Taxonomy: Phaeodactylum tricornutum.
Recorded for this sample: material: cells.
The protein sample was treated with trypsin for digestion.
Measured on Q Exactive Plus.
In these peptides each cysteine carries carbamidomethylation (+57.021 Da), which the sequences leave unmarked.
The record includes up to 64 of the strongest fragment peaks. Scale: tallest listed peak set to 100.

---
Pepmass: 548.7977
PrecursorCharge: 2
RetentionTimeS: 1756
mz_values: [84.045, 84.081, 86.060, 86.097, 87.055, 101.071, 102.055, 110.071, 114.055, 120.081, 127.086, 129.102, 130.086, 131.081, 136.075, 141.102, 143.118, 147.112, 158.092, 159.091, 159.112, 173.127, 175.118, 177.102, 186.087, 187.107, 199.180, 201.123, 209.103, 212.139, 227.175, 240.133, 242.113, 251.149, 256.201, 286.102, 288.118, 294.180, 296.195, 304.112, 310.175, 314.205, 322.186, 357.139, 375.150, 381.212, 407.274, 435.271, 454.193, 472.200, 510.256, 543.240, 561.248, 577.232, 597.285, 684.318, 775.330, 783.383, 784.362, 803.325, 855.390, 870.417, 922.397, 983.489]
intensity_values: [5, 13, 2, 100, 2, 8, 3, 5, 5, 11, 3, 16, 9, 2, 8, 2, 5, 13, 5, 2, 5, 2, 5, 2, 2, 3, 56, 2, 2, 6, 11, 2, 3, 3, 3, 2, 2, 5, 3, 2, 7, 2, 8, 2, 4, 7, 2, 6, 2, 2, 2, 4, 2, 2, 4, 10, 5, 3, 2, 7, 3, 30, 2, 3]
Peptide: IISVSSEAYK [0.99]
Formula: C49H81N11O17; Matched intensity: 71%; Protein's organism: Phaeodactylum tricornutum; Stretches of unproven order: none
Fragment ions:
* 84.045 = immonium E-H2O
* 84.081 = immonium K-NH3
* 86.097 = immonium L/I
* 102.055 = immonium E
* 129.102 = y1-H2O
* 130.086 = y1-NH3
* 136.075 = immonium Y
* 147.112 = y1
* 159.112 = int(SV-CO)
* 173.127 = int(IS-CO)
* 187.107 = int(SV)
* 199.180 = a2
* 201.123 = int(IS)
* 227.175 = b2
* 286.102 = int(SSE-H2O)
* 288.118 = int(SEA)
* 296.195 = b3-H2O
* 304.112 = int(SSE)
* 310.175 = y2
* 314.205 = b3
* 375.150 = int(SSEA)
* 381.212 = y3
* 510.256 = y4
* 597.285 = y5
* 684.318 = y6
* 783.383 = y7
* 870.417 = y8